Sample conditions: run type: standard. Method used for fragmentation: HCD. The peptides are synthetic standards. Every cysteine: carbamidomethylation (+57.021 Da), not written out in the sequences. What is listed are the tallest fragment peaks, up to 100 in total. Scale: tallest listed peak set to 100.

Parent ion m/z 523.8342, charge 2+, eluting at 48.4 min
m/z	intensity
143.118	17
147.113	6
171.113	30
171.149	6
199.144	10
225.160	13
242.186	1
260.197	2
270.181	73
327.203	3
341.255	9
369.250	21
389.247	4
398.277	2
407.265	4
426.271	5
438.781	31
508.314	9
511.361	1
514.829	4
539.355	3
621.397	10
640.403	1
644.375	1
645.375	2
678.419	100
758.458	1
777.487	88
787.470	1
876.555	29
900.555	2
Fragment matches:
a2	143.118
y1	147.113
b2	171.113
VV-CO internal	171.149
VV internal	199.144
a3	242.186
y2	260.197
b3	270.181
a4	341.255
b4	369.250
y7 2+	389.247
a5	398.277
y3	407.265
b5	426.271
y8 2+	438.781
y4	508.314
a6	511.361
precursor-H2O 2+	514.829
b6	539.355
y5	621.397
b7	640.403
y6	678.419
y7	777.487
b8	787.470
y8	876.555
b9	900.555
Best candidate: GLVVGITFIK
Certainty: 0.99
Mods: none
Elemental formula: C51H87N11O12
Precursor error: +0.3 ppm
Precursor neutral mass: 1045.654 Da